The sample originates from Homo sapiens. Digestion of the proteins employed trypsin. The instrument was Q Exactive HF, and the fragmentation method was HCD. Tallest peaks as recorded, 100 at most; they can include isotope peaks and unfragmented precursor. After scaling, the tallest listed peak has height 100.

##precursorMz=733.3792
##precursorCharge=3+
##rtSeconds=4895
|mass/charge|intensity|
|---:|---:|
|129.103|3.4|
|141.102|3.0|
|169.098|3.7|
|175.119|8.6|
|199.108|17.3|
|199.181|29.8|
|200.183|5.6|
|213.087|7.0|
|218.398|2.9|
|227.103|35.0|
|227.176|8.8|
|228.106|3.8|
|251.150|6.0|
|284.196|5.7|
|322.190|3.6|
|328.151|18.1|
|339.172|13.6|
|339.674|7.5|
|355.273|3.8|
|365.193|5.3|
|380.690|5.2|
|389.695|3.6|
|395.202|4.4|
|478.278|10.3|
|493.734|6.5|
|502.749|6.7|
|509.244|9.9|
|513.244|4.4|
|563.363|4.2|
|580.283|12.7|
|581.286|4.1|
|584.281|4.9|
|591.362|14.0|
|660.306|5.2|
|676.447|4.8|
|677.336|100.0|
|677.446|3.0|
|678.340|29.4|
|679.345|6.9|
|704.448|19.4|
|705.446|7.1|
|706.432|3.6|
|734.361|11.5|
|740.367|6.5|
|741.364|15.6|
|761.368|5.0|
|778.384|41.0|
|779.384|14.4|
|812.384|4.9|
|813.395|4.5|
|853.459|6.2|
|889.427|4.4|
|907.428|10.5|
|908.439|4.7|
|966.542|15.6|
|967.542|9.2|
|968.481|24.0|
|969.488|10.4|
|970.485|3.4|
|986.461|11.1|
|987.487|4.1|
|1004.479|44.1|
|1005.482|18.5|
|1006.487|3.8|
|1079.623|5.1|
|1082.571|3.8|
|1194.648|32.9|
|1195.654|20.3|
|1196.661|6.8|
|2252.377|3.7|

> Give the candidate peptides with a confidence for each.
LLGVAHLFDLDPETPANGYR (prob. 0.99)

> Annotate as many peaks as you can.
141.102 [internal-PA-CO]; 169.098 [internal-PA]; 175.119 [y1]; 199.108 [internal-TP]; 199.181 [a2]; 200.183 [a2 isotope]; 213.087 [internal-DP]; 227.103 [internal-PE]; 227.176 [b2]; 228.106 [internal-PE isotope]; 251.150 [internal-HL]; 284.196 [b3]; 322.190 [internal-AHL]; 328.151 [internal-PET]; 339.172 [y6++]; 339.674 [y6++ isotope]; 365.193 [internal-GVAH]; 380.690 [y7-H2O++]; 389.695 [y7++]; 395.202 [y3]; 493.734 [y9-H2O++]; 502.749 [y9++]; 509.244 [y4]; 513.244 [internal-HLFD]; 563.363 [a6]; 580.283 [y5]; 581.286 [y5 isotope]; 591.362 [b6]; 660.306 [y6-NH3]; 676.447 [a7]; 677.336 [y6]; 677.446 [a7 isotope]; 678.340 [y6 isotope]; 679.345 [y6 2nd isotope]; 704.448 [b7]; 705.446 [b7 isotope]; 778.384 [y7]; 779.384 [y7 isotope]; 907.428 [y8]; 908.439 [y8 isotope]; 966.542 [b9]; 967.542 [b9 isotope]; 986.461 [y9-H2O]; 1004.479 [y9]; 1005.482 [y9 isotope]; 1006.487 [y9 2nd isotope]; 1079.623 [b10]; 1194.648 [b11]; 1195.654 [b11 isotope]; 1196.661 [b11 2nd isotope]